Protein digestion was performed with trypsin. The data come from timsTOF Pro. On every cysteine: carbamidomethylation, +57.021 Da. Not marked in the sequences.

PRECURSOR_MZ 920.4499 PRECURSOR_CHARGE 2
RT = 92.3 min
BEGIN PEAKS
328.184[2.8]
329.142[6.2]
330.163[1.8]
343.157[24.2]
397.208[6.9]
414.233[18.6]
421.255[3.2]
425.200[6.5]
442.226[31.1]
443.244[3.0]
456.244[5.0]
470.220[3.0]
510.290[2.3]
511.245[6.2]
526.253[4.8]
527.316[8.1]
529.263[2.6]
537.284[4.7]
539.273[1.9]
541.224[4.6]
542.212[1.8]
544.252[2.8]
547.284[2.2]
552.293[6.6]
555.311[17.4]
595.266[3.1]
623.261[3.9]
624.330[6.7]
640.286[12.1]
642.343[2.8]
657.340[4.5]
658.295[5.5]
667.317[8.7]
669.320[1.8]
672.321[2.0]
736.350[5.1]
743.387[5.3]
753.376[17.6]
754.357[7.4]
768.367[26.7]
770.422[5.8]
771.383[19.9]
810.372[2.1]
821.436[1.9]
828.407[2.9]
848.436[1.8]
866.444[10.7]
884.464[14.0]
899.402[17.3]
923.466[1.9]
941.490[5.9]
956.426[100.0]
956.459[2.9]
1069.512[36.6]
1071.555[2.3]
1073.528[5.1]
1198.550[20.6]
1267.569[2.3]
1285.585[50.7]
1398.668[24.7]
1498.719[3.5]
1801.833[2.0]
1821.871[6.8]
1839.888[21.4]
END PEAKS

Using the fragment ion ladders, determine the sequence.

A precursor at m/z 920.4499 with charge 2+ means a neutral mass of 1838.885 Da.

y series, C-terminal end first, starting from the mass of water plus a proton (19.018):
y 421.255: +402.237 = a gap that this step does not resolve
y 552.293: +131.038 = M
y 667.317: +115.024 = D
y 768.367: +101.050 = T
y 899.402: +131.035 = M
y 956.426: +57.024 = G
y 1069.512: +113.086 = L/I
y 1198.550: +129.038 = E
y 1285.585: +87.035 = S
y 1398.668: +113.083 = L/I
The whole peptide (MH+) lies 441.22 above the last y ion, matching a gap that this step does not resolve

b-ion ladder, read starting at the N-terminus, from a single proton (1.007):
b 343.157: +342.150 = a gap that this step does not resolve
b 442.226: +99.069 = V
b 555.311: +113.085 = L/I
b 642.343: +87.032 = S
b 771.383: +129.040 = E
b 884.464: +113.081 = L/I
b 941.490: +57.026 = G

Partial sequence: [342.150 Da]VLSELGMTDM[402.237 Da]. Each L may be isoleucine.

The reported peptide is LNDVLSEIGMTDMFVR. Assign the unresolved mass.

LND accounts for the 342.150 gap (calc. 342.154).
FVR accounts for the 402.237 gap (calc. 402.238).
Its calculated mass is 1838.891 Da, and the precursor gives 1838.885.

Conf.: 0.99
Annotated peaks: 328.184 int. DVL; 329.142 int. NDV; 330.163 int. LSE; 343.157 b3+; 414.233 a4+; 421.255 y3+; 425.200 b4-NH3+; 442.226 b4+; 526.253 y9-H2O++; 527.316 a5+; 552.293 y4+; 555.311 b5+; 624.330 b6-H2O+; 642.343 b6+; 667.317 y5+; 743.387 a7+; 753.376 b7-H2O+; 754.357 b7-NH3+; 768.367 y6+; 771.383 b7+; 884.464 b8+; 899.402 y7+; 941.490 b9+; 956.426 y8+; 1069.512 y9+; 1198.550 y10+; 1267.569 y11-H2O+; 1285.585 y11+; 1398.668 y12+; 1839.888 prec+